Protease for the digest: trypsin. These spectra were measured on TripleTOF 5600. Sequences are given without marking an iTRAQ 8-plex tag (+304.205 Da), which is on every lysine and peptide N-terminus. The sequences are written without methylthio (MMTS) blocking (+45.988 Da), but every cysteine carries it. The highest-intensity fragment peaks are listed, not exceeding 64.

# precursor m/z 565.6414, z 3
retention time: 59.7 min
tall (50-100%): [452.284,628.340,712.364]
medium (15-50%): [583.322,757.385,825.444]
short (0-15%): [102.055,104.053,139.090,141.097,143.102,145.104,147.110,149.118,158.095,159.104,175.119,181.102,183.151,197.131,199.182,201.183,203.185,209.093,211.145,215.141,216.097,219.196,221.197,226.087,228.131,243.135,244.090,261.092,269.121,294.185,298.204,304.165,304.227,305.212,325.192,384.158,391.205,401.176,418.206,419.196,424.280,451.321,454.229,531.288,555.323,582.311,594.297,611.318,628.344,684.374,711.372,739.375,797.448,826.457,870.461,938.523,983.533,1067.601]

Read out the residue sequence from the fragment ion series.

Neutral mass 1693.902 Da (precursor m/z 565.6414, 3+).

y fragments, read from the C-terminus, starting with one water and one proton (19.018):
y1 175.119: +156.101 = R
y2 304.165: +129.046 = E
y3 418.206: +114.041 = N
y4 531.288: +113.082 = L/I
y5 628.340: +97.052 = P
y6 757.385: +129.045 = E
y7 870.461: +113.076 = L/I
y8 983.533: +113.072 = L/I
Last y ion to whole peptide (MH+): 711.38 = unidentified residues

From the N-terminus, the b series, with one proton (1.007) as its origin:
b1 452.284: +451.277 = F with the terminal +304.21
b2 583.322: +131.038 = M
b3 712.364: +129.042 = E
b4 825.444: +113.080 = L/I
b5 938.523: +113.079 = L/I

The peptide FMELLEPLNER is the match, with a theoretical mass of 1693.902 Da. Caveat: nothing in these steps tells L from I.

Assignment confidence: very high, 99%
Peak labels:
102.055,imm E
104.053,imm M
158.095,y1-NH3
175.119,y1
183.151,int PL-CO
211.145,int PL
215.141,int EL-CO
243.135,int EL
261.092,int ME
304.165,y2
305.212,whole tag
401.176,y3-NH3
418.206,y3
424.280,a1
452.284,b1
454.229,int EPLN
531.288,y4
555.323,a2
583.322,b2
611.318,y5-NH3
628.340,y5
684.374,a3
712.364,b3
739.375,y6-H2O
757.385,y6
797.448,a4
825.444,b4
870.461,y7
938.523,b5
983.533,y8